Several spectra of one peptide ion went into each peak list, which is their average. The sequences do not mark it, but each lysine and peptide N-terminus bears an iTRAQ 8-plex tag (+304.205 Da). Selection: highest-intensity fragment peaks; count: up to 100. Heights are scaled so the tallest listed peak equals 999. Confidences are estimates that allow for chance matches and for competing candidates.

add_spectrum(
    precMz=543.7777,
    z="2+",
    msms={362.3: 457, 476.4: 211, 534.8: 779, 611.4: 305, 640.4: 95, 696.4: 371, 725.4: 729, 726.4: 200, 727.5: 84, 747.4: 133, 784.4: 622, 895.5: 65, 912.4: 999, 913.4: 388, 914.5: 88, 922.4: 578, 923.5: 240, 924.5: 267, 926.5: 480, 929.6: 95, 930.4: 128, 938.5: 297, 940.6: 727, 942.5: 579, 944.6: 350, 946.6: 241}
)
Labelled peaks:
611.4: y5
725.4: y7
362.3: b1
476.4: b3
696.4: b5
912.4: b7
895.5: b7-NH3
534.8: prec-H2O++
726.4: y7 13C
913.4: b7 13C
Putative peptide: GGGYGSER, probability 95%
Mods: only the fixed ones
Chemical formula: C38[13C]7H71N14[15N]O16
Theoretical neutral mass: 1085.5408 Da
Intensity explained: 47%
Bonds covered: 4 of 7

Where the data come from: The specimen is from Arabidopsis thaliana. MS2 fragmentation method: CID. MS2 resolution: low (0.5 m/z tolerance).